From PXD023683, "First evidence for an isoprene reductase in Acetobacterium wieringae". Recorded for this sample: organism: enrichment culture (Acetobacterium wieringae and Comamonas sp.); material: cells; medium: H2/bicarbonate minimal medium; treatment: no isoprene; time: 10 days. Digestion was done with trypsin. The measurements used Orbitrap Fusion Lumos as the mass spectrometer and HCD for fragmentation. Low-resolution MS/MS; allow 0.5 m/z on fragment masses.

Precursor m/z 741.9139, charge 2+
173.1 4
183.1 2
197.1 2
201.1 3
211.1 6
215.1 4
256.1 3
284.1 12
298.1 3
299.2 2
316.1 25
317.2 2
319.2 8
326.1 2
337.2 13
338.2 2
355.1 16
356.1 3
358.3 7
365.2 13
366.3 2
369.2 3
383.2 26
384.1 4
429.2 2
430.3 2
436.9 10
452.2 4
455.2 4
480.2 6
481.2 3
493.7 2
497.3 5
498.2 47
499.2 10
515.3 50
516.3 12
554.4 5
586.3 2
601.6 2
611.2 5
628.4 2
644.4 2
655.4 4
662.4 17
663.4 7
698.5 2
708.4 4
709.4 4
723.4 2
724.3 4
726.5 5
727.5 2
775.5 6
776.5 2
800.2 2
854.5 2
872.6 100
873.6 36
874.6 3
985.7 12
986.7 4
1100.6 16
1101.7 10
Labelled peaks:
y3 +TAK	319.2
y5 +PV	515.3
y6 +F	662.4
y7 +L	775.5
y8 +P	872.6
y8^2+	436.9
y9 +L	985.7
y10 +D	1100.6
b2 +(pyro)-QA	183.1
b3 +T	284.1
b4 +V	383.2
b5 +D	498.2
b6 +L	611.2
b7 +P	708.4
y2-NH3	201.1
y5-H2O	497.3
y6-H2O	644.4
y8-H2O	854.5
b4-H2O	365.2
b5-H2O	480.2
a3	256.1
a4	355.1
b4 13C	384.1
b5 13C	499.2
y5 13C	516.3
y6 13C	663.4
y7 13C	776.5
y8 13C	873.6
y9 13C	986.7
y10 13C	1101.7
Proposed peptide: (pyro)-QATVDLPLFPVTAK (confident, 99%)
Modifications: cyclisation to pyroglutamate on the N-terminus; Mass error: +0.2 ppm; Explained intensity: 76%; Neutral mass: 1481.813 Da; Order not fixed by the main ion series: Q1-A2, P10-V11, T12-K14